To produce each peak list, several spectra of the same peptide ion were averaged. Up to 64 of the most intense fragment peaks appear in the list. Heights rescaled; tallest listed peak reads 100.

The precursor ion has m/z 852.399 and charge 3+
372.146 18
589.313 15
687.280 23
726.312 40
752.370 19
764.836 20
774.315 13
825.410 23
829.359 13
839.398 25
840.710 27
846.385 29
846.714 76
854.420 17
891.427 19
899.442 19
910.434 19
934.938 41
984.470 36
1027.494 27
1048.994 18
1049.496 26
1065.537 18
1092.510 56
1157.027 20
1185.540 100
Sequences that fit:
#1 GQGESEVSGFHNWIQFYLEEAK (confident, 99%)
Mods: none
Molecular formula: C116H163N29O37
Calculated mass: 2554.1765 Da
Residues the ladder does not order: G1-Q2, G9-I14, L18-K22
Peak assignments: [(589.313, "y5+"), (752.370, "y6+"), (899.442, "y7+"), (1027.494, "y8+"), (891.427, "y14++"), (934.938, "y15++"), (984.470, "y16++"), (1048.994, "y17++"), (1092.510, "y18++"), (1157.027, "y19++"), (1185.540, "y20++"), (372.146, "b4+"), (687.280, "b7+"), (774.315, "b8+"), (764.836, "b14++"), (846.385, "precursor-H2O+++"), (846.714, "precursor-NH3+++"), (1049.496, "y17++ M+1")]

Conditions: Source organism: Zea mays. Fragmentation was carried out by CID.